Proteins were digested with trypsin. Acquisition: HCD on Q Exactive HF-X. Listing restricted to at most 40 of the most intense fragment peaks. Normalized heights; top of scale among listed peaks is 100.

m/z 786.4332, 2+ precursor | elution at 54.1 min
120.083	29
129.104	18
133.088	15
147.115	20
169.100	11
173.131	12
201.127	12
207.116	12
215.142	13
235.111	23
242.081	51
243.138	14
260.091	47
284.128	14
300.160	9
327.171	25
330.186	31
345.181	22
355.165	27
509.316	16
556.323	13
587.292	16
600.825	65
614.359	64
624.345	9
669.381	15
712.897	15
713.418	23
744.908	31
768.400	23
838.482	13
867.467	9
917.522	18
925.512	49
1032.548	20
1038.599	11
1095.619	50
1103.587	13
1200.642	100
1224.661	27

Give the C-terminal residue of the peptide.
Lysine (K).

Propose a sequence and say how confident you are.
FSLEGLSTIDSFKK, 99%

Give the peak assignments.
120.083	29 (imm. F)
129.104	18 (y(1)-H2O)
133.088	15 (unknown)
147.115	20 (y(1))
169.100	11 (unknown)
173.131	12 (unknown)
201.127	12 (unknown)
207.116	12 (a(2))
215.142	13 (unknown)
235.111	23 (b(2))
242.081	51 (unknown)
243.138	14 (unknown)
260.091	47 (unknown)
284.128	14 (unknown)
300.160	9 (internal LEG)
327.171	25 (unknown)
330.186	31 (b(3)-H2O)
345.181	22 (unknown)
355.165	27 (unknown)
509.316	16 (y(4))
556.323	13 (unknown)
587.292	16 (unknown)
600.825	65 (unknown)
614.359	64 (unknown)
624.345	9 (y(5))
669.381	15 (y(12)++)
712.897	15 (y(13)++)
713.418	23 (unknown)
744.908	31 (unknown)
768.400	23 (unknown)
838.482	13 (y(7))
867.467	9 (unknown)
917.522	18 (unknown)
925.512	49 (y(8))
1032.548	20 (unknown)
1038.599	11 (y(9))
1095.619	50 (y(10))
1103.587	13 (unknown)
1200.642	100 (unknown)
1224.661	27 (y(11))

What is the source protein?
Glutamine--fructose-6-phosphate aminotransferase [isomerizing] (glmS, A0A5F0MH84, Carnobacterium divergens), residues 135 to 148.

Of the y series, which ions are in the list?
y1, y4, y5, y7, y8, y9, y10, y11, y12 and y13.

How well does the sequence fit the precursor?
Against the calculated m/z of 786.4194, the error is +17.5 ppm.